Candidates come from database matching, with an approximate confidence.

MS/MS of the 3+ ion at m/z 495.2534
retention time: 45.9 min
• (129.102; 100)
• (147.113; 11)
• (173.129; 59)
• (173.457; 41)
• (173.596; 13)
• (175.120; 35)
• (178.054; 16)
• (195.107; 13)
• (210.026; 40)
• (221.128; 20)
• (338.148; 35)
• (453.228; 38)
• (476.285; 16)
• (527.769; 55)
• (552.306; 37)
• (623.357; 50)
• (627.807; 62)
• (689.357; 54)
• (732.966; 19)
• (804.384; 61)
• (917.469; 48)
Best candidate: TKAEHLDHVMFR
Reliability: 0.99
Modifications: none
Calculated mass: 1482.7402 Da
Precursor mass error: -1.2 ppm
Intensity explained: 47%
Backbone bonds with an ion: 7 of 11
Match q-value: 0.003
Protein: Phosphoacetylglucosamine mutase (PGM3, O95394)
Residues whose order the peaks leave open: T1-K2, A3-E4, H8-V9, M10-F11
Assignments:
• (129.102; 100) = none
• (147.113; 11) = none
• (173.129; 59) = none
• (173.457; 41) = none
• (173.596; 13) = none
• (175.120; 35) = y1
• (178.054; 16) = none
• (195.107; 13) = none
• (210.026; 40) = none
• (221.128; 20) = none
• (338.148; 35) = int AEH
• (453.228; 38) = y3
• (476.285; 16) = none
• (527.769; 55) = y8++
• (552.306; 37) = none
• (623.357; 50) = none
• (627.807; 62) = y10++
• (689.357; 54) = y5
• (732.966; 19) = none
• (804.384; 61) = y6
• (917.469; 48) = y7

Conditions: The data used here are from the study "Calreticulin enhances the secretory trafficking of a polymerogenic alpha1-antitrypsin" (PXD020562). Taxonomy: Homo sapiens. The sample: strain: Huh7.5; material: hepatoma cells; treatment: transfected with eYFP-ATZ; extract: GFP-Trap pull-down of eYFP-ATZ. Enzymatic digestion was performed using trypsin. The experiment used HCD for fragmentation.